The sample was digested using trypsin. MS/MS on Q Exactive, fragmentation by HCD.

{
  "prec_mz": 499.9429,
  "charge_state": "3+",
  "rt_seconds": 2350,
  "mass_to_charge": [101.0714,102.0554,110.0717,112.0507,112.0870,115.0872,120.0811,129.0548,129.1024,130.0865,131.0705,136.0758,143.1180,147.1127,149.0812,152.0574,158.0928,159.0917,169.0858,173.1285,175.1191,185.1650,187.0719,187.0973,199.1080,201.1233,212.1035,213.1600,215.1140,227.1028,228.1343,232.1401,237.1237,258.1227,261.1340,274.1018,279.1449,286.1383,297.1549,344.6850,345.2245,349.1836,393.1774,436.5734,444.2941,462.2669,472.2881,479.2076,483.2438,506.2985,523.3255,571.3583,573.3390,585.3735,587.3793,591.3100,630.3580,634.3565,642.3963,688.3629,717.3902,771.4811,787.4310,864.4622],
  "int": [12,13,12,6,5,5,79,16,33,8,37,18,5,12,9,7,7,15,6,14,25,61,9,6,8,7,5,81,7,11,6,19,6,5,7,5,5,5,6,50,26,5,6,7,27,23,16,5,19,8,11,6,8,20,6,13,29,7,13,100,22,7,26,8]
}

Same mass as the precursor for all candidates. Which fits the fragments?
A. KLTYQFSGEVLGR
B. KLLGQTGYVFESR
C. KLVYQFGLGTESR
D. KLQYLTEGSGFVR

(A)
Match counts for b and y ions: 10 for A, 1 for B, 1 for C and 1 for D.

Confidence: secure
Labelled peaks: 101.0714: imm Q | 102.0554: imm E | 112.0870: imm R-NH3 | 120.0811: imm F | 136.0758: imm Y | 158.0928: y1-NH3 | 175.1191: y1 | 215.1140: y2-NH3 | 232.1401: y2 | 274.1018: internal SGE | 286.1383: internal GEV | 345.2245: y3 | 393.1774: internal TYQ | 444.2941: y4 | 506.2985: b4 | 573.3390: y5 | 630.3580: y6 | 634.3565: b5 | 717.3902: y7 | 864.4622: y8
Likely co-fragmented peptide: LVVPELSSR/2 at m/z 500.30, with 213.1600: b2 | 349.1836: y3 | 462.2669: y4 | 591.3100: y5 | 688.3629: y6 | 787.4310: y7